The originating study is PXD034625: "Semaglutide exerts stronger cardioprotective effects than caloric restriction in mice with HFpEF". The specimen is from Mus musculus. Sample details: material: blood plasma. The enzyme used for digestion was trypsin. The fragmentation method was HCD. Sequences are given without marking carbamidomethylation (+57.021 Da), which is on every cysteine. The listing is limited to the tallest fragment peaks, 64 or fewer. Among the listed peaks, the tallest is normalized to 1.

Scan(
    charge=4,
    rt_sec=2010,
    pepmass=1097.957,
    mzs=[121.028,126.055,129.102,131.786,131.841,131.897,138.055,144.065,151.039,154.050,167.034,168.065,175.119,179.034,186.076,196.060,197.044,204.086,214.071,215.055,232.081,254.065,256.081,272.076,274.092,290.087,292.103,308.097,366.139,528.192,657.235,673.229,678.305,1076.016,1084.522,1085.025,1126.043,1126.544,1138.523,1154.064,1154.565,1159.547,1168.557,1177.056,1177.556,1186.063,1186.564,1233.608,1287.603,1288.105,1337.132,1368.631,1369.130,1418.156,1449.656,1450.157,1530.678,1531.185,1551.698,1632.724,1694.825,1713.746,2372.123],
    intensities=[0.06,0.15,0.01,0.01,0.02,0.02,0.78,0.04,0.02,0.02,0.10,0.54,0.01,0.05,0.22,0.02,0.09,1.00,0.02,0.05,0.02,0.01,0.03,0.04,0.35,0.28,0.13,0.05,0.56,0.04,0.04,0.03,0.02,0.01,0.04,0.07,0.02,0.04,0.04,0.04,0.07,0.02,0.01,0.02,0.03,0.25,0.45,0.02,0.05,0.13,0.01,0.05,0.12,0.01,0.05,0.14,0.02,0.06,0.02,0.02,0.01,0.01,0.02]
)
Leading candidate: no peptide assigned
Precursor neutral mass: 4387.799 Da